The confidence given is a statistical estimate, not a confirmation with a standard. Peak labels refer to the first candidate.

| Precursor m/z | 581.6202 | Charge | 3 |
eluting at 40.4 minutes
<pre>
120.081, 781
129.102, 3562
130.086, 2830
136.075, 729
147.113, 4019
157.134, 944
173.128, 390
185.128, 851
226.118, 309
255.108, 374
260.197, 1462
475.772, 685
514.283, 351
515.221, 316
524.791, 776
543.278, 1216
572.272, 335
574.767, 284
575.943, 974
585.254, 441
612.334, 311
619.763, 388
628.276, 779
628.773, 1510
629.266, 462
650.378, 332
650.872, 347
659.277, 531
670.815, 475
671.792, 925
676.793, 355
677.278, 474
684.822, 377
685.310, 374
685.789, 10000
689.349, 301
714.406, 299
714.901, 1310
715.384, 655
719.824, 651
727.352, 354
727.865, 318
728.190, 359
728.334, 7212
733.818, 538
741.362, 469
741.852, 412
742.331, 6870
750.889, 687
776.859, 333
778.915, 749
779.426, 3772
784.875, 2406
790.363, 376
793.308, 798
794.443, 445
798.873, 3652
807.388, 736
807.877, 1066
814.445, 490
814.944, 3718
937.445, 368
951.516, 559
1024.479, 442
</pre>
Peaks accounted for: 147.11 [y1 +K]; 260.20 [y2 +L]; 794.44 [y7]; 475.77 [y8^2 +R]; 543.28 [y13^3]; 515.22 [b4]; 793.31 [b6 +YD]; 585.25 [b9^2 +RGY]; 628.77 [b10^2 +S]; 685.79 [b11^2 +N]; 742.33 [b12^2 +L]; 798.87 [b13^2 +L]; 129.10 [y1-H2O]; 130.09 [y1-NH3]; 727.35 [y12-H2O^2]; 255.11 [b2-NH3]; 619.76 [b10-H2O^2]; 677.28 [b11-NH3^2]; 733.82 [b12-NH3^2]; 790.36 [b13-NH3^2]; 575.94 [precursor-NH3^3]; 136.08 [imm(Y)]
Best candidate: DRENYDRGYSNLLK [99%]
Modified residues: none
Calculated monoisotopic mass: 1741.8384 Da
Mass error: +0.2 ppm
Backbone bonds with an ion: 9 of 13
Protein: Probable ATP-dependent RNA helicase DDX5 (Ddx5, Q61656)
Observed mass: 1741.839 Da

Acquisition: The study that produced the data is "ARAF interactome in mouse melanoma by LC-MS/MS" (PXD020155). The sample is from Mus musculus. Experimental condition: strain: NRAS-mutated mouse melanoma cells; material: cultured melanoma cells; medium: HAM F-12 with 10% fetal bovine serum; extract: anti-ARAF immunoprecipitation, on-bead tryptic digest. For digestion, trypsin was used. The mass spectrometer used was Q Exactive HF-X, with HCD as the fragmentation method.